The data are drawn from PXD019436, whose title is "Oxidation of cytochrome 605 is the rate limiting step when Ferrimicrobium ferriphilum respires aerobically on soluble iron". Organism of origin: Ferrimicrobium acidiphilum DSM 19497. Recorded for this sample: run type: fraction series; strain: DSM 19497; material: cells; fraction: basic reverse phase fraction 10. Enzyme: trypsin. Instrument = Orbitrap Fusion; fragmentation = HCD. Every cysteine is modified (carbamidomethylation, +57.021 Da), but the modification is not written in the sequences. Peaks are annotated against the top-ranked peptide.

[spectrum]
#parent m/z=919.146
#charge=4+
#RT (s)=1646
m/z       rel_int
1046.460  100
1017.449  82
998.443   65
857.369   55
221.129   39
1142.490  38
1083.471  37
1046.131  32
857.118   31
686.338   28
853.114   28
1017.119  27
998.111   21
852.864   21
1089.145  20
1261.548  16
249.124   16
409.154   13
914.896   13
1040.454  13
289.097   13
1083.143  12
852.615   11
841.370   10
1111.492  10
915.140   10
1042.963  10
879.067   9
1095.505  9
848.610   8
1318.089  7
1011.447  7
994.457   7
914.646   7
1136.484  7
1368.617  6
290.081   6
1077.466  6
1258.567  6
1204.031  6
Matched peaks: 221.129 a2, 249.124 b2, 289.097 internal-CQ, 409.154 b3, 686.338 y5, 841.370 y21+++, 857.118 y29++++, 857.369 y29++++ M+1, 879.067 y22+++, 914.646 p-H2O++++, 914.896 p-NH3++++, 915.140 p-NH3++++ M+1, 994.457 y8, 998.443 y25+++, 1017.449 y26+++, 1042.963 y17++, 1046.460 y27+++, 1089.145 y28+++, 1095.505 y9, 1111.492 y18++, 1142.490 y29+++, 1204.031 y20++, 1258.567 y10, 1261.548 y21++, 1318.089 y22++, 1368.617 y23++
Top hit: TFCQSGPCTIN[+0.9840]NAHNTESFTFYTGNHPHNYR - 80%; or TFCQSGPCTINN[+0.9840]AHNTESFTFYTGNHPHNYR - 15%
Protein: Uncharacterized protein (FEAC_24950, A0A0D8FU75)
Residues: 163-193